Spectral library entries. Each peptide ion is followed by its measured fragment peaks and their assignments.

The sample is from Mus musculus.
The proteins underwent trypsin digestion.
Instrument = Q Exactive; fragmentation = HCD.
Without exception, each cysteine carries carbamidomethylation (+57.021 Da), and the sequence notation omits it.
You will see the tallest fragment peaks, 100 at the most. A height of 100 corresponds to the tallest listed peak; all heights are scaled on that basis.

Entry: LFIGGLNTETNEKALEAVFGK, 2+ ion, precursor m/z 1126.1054
1878.954:24 (y18 13C) / 1877.947:19 (y18) /
1820.918:22 (y17) / 1651.836:29 /
1650.854:34 (y15) / 1537.786:18 /
1536.807:28 (y14) / 1466.714:17 /
1436.727:9 / 1435.749:29 (y13) /
1353.656:39 / 1341.697:9 /
1307.686:22 / 1306.700:30 (y12) /
1240.574:29 / 1206.641:9 /
1205.650:9 (y11) / 1139.515:28 /
1117.582:28 (p-NH3++) / 1117.087:10 (p-H2O++) /
1112.544:9 / 1000.489:10 /
999.492:8 / 996.023:29 (y19++) /
992.451:24 / 987.518:19 (y19-NH3++) /
962.568:18 (y9) / 939.484:48 (y18++) /
910.965:8 (y17++) / 901.449:8 /
841.442:15 / 834.471:26 (y8) /
787.409:8 / 786.390:9 /
763.433:19 (y7) / 756.386:7 /
749.368:10 / 650.346:8 (y6) /
601.375:9 (b6) / 573.379:18 (a6) /
555.248:6 / 521.310:33 (y5) /
488.288:21 (b5) / 460.292:8 (a5) /
450.273:33 (y4) / 351.203:100 (y3) /
341.219:10 (IGGL internal) / 329.221:9 /
314.173:8 (ALE internal) / 313.224:9 (KAL internal) /
300.155:5 (EAV internal) / 297.157:5 /
261.160:72 (b2) / 256.130:5 /
251.151:5 / 244.093:5 (NE internal) /
243.134:8 (LE internal) / 240.135:6 /
233.165:49 (a2) / 229.119:5 /
228.135:23 (LN internal) / 227.104:9 /
226.155:5 / 226.118:6 /
216.098:7 (NT internal) / 212.103:4 /
204.135:40 (y2) / 201.124:8 /
200.140:6 (KA internal) / 199.107:4 /
197.129:5 / 186.124:7 (y2-H2O) /
185.093:4 / 183.150:5 /
175.120:17 / 173.128:4 /
171.113:6 (IG internal) / 159.092:6 /
158.093:4
Match probability: 99%

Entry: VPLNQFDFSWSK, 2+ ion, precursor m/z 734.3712
1368.659:5 (y11) / 1282.575:5 /
1271.611:29 (y10) / 1254.568:5 /
1158.523:62 (y9) / 1141.502:10 (y9-NH3) /
1052.558:5 / 1044.476:20 (y8) /
1036.543:6 / 1028.489:6 /
1027.453:11 (y8-NH3) / 1026.476:6 (y8-H2O) /
932.421:7 / 916.420:38 (y7) /
814.408:9 (b7) / 776.407:12 /
769.350:22 (y6) / 717.395:47 /
716.414:30 / 715.340:16 (PLNQFD internal) /
706.424:13 / 699.376:6 (b6) /
691.415:100 / 684.833:66 (y11++) /
676.313:17 / 673.403:54 /
654.324:37 (y5) / 629.333:13 /
562.742:6 / 560.323:9 /
552.314:7 (b5) / 535.296:3 /
507.256:26 (y4) / 453.244:21 (PLNQ internal) /
451.268:5 / 447.235:12 /
441.283:6 / 430.210:7 /
424.257:9 (b4) / 420.224:27 (y3) /
397.246:6 / 386.209:6 /
383.266:9 / 362.172:6 /
357.251:5 / 352.161:10 /
342.214:8 / 325.187:32 (PLN internal) /
321.155:16 / 310.213:9 (b3) /
293.114:5 / 283.140:7 /
277.155:8 / 274.119:6 (SW internal) /
270.181:34 / 265.155:10 /
249.159:13 / 245.130:7 /
243.109:17 (NQ internal) / 242.187:5 /
240.135:5 / 234.145:53 (y2) /
233.166:8 / 228.135:9 (LN internal) /
227.176:8 / 226.083:6 /
216.134:15 (y2-H2O) / 215.139:9 /
212.105:6 / 211.144:44 (PL internal) /
201.123:10 / 201.099:18 /
199.181:3 / 199.108:8 /
197.129:64 (b2) / 187.145:6 /
185.129:7 / 183.149:86 (PL-CO internal) /
183.114:6 / 175.119:45 /
173.129:10 / 169.134:50 (a2) /
159.092:41 (imm W) / 158.093:9 /
157.134:13 / 157.107:4 /
157.098:13 / 155.082:5 /
152.071:5 / 147.113:41 (y1) /
136.076:43 / 134.993:6 /
130.086:27 (y1-NH3) / 130.065:21 /
129.102:89 (y1-H2O) / 126.055:5 /
120.081:65 (imm F) / 115.087:6 /
110.072:19 / 102.055:9
Match probability: 99%